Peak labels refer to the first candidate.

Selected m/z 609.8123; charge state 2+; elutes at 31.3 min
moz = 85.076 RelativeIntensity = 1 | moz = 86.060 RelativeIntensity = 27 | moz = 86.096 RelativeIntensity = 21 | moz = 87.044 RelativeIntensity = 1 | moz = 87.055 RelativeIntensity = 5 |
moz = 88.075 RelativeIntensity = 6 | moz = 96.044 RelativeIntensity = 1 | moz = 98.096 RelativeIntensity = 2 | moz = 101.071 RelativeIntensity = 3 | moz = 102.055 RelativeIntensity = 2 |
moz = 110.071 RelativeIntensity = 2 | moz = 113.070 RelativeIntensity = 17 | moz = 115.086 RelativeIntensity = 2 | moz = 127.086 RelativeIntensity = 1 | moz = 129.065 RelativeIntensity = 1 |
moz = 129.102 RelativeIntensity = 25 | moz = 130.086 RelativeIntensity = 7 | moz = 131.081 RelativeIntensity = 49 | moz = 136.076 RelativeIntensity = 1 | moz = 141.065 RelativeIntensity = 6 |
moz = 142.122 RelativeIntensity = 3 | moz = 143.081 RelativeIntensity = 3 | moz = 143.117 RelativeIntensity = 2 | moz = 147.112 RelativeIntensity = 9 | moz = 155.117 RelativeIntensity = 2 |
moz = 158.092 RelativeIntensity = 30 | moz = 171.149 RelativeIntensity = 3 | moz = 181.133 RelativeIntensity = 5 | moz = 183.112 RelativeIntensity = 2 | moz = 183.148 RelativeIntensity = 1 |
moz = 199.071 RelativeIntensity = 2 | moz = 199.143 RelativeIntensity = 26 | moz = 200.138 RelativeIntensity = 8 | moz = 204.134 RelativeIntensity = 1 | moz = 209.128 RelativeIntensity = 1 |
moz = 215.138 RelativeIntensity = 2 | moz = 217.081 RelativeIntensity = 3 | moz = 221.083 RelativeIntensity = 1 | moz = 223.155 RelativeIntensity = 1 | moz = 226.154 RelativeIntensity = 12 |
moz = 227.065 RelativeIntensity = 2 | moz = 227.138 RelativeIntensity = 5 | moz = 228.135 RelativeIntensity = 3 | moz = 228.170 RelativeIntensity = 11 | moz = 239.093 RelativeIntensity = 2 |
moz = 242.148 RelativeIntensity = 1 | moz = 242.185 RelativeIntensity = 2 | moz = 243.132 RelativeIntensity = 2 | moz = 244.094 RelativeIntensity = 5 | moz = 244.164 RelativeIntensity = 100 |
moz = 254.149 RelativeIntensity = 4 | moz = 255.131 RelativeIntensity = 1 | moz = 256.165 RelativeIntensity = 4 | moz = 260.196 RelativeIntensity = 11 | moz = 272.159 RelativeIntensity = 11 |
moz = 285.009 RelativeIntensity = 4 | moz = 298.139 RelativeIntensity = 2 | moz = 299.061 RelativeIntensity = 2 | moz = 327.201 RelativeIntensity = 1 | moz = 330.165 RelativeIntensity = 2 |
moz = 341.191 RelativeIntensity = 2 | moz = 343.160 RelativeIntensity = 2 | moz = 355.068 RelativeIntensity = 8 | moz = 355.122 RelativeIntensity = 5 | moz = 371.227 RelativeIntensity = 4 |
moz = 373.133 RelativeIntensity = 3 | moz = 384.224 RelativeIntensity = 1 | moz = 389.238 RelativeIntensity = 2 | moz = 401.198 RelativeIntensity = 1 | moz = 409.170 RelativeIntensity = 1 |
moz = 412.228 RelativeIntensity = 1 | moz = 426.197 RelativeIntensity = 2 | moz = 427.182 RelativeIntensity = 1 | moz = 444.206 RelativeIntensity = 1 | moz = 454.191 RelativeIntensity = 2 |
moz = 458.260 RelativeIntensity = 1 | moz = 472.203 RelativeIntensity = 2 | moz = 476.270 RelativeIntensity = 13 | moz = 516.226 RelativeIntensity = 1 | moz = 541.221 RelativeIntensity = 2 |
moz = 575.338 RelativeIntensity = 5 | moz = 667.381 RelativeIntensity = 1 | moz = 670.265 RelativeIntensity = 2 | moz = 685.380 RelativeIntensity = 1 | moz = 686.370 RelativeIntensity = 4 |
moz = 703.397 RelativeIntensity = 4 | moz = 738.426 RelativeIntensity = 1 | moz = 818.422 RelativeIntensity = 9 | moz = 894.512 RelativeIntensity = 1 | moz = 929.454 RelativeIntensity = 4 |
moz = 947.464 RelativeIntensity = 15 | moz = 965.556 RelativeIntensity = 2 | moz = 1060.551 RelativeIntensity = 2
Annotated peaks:
y1 +K: 147.112
y2 +L: 260.196
y3 +E: 389.238
y4 +S: 476.270
y5 +V: 575.338
y6 +Q: 703.397
y7 +D: 818.422
y8 +E: 947.464
y9 +L: 1060.551
b2 +[Carbamidomethyl]-TL: 272.159
b3 +E: 401.198
b4 +D: 516.226
y1-H2O: 129.102
y1-NH3: 130.086
y2-H2O: 242.185
y3-H2O: 371.227
y4-H2O: 458.260
y6-H2O: 685.380
y6-NH3: 686.370
y8-H2O: 929.454
b2-H2O: 254.149
a1: 131.081
a2: 244.164
int. SE-H2O: 199.071
int. QV-CO: 200.138
int. LE-CO: 215.138
int. SE: 217.081
int. QV: 228.135
int. LE: 243.132
int. DQ: 244.094
int. SEL: 330.165
int. DQV: 343.160
int. EDQ-H2O: 355.122
int. EDQ: 373.133
int. QVSE: 444.206
int. EDQV: 472.203
imm(L/I): 86.096
imm(Q): 101.071
imm(E): 102.055
Candidate: [Carbamidomethyl]-TLEDQVSELK
Match confidence: probable, 90%
Modifications: carbamidomethylation on the N-terminus
Mass error: -3.2 ppm
Bonds covered: 9 of 9
Neutral mass: 1217.610 Da

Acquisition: Conditions of this sample: genotype: wild type. Proteins were cut into peptides with trypsin. Fragmentation mode: HCD.